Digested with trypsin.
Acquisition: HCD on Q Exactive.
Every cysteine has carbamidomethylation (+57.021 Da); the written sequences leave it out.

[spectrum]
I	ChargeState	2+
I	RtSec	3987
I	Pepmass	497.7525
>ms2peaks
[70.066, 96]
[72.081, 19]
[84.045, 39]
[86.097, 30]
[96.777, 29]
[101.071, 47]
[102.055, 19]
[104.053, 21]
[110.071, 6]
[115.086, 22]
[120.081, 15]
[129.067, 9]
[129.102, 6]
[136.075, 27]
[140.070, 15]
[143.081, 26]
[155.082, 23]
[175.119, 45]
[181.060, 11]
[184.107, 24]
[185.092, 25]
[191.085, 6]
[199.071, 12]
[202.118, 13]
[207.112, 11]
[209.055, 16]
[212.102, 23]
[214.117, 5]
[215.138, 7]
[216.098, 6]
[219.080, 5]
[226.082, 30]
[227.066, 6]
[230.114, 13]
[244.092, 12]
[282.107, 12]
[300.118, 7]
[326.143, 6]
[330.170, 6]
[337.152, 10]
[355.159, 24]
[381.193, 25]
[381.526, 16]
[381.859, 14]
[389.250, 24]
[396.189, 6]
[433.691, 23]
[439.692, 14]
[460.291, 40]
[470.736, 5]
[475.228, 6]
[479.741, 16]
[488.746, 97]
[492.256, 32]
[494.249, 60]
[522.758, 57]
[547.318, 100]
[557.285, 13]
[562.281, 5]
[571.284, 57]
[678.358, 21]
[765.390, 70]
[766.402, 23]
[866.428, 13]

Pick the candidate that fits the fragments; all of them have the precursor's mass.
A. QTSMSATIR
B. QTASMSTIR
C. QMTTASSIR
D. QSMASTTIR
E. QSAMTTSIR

Answer: A
Per candidate, the matched b and y ions number 7 for A, 5 for B, 2 for C, 4 for D and 3 for E.

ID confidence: 0.99
Annotated peaks: {"84.045": "immonium Q-NH3", "86.097": "immonium L/I", "101.071": "a1", "104.053": "immonium M", "175.119": "y1", "202.118": "a2", "212.102": "b2-H2O", "230.114": "b2", "300.118": "b3-NH3", "389.250": "y3", "460.291": "y4", "488.746": "p-H2O^2", "547.318": "y5", "678.358": "y6", "765.390": "y7"}